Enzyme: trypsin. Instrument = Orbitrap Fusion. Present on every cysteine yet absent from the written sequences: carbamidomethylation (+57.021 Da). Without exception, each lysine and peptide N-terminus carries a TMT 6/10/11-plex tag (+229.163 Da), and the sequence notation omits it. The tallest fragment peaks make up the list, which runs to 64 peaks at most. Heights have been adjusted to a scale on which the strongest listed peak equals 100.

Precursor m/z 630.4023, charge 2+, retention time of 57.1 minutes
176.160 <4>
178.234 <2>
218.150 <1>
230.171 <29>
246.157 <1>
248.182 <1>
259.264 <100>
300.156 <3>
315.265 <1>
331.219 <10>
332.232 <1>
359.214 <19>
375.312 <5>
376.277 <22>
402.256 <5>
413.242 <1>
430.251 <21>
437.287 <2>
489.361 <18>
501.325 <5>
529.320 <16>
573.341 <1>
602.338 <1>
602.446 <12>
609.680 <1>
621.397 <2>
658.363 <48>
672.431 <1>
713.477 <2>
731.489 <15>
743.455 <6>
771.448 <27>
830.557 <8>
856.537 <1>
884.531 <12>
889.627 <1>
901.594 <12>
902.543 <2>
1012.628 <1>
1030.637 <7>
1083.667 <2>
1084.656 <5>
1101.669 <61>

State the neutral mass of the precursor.
1258.790 Da, which is the difference m/z − 1.00728 multiplied by 2.

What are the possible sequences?
EAVEILK (99%)

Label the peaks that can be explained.
230.17 tag ion, 300.16 AVE internal, 331.22 a1, 359.21 b1, 376.28 y1, 402.26 a2, 413.24 AVEI internal, 430.25 b2, 489.36 y2, 501.33 a3, 529.32 b3, 602.45 y3, 621.40 precursor-H2O^2, 658.36 b4, 713.48 y4-H2O, 731.49 y4, 743.46 a5, 771.45 b5, 830.56 y5, 856.54 a6, 884.53 b6, 901.59 y6